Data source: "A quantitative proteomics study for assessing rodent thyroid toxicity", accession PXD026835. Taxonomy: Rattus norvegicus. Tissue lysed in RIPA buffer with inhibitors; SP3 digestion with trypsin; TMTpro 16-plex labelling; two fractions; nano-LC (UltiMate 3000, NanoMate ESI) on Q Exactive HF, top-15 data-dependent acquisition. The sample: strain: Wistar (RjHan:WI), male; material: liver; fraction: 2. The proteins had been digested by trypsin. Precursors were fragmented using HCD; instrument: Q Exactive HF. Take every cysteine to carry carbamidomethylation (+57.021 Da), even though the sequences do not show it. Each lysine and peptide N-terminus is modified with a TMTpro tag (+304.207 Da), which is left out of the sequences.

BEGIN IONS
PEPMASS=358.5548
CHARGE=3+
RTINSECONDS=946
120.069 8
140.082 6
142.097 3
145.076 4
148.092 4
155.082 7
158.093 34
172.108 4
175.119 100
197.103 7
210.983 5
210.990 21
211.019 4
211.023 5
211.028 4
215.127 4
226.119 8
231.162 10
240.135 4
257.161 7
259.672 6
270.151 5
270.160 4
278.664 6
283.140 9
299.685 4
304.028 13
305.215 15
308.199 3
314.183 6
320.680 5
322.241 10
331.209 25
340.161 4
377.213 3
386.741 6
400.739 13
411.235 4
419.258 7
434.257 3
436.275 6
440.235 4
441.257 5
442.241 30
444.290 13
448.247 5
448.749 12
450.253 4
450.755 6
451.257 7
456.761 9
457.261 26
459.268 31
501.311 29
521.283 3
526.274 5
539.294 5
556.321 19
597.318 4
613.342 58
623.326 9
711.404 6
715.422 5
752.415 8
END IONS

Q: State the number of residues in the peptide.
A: Its length is 7 residues.

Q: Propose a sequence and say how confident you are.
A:
1. RGPQGVR | high

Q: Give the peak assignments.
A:
175.119: y1
613.342: y6
158.093: y1-NH3
459.268: y4
442.241: y4-NH3
501.311: b2-NH3
331.209: y3
556.321: y5
305.215: intact tag
400.739: b5^2
231.162: b1^2
283.140: GPQ internal
226.119: PQ internal
257.161: y2-NH3
155.082: GP internal
314.183: y3-NH3
278.664: y5^2
259.672: b2^2
270.151: y5-NH3^2
441.257: y4-H2O
539.294: y5-NH3
299.685: b3-NH3^2
340.161: GPQG internal
308.199: b3^2